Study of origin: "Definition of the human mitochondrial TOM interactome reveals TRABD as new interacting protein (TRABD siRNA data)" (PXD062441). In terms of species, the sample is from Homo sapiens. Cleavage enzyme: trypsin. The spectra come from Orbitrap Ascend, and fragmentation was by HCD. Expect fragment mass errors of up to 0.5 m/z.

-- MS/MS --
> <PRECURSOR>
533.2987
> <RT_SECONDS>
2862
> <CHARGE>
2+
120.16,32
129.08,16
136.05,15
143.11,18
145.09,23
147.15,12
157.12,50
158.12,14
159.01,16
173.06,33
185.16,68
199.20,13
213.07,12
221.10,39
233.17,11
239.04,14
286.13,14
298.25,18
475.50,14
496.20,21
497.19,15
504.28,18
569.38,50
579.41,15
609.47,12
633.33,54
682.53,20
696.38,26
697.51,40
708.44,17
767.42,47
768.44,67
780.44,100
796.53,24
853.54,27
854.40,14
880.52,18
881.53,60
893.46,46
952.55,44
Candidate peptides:
  DPGNLGTILR(+10) (98%)
Molecular formula: C39[13C]6H78N10[15N]4O15
Calculated monoisotopic mass: 1064.5854 Da
Precursor error: -2.4 ppm
Share of listed intensity explained: 31%
Bonds covered: 6 of 9
Protein's organism: Homo sapiens
Neutral mass: 1064.583 Da
Annotation:
185.16	y1 or a2
768.44	b8
881.53	b9
569.38	y5
853.54	y8
796.53	y7
682.53	y6
298.25	y2
854.40	y8 M+1
213.07	b2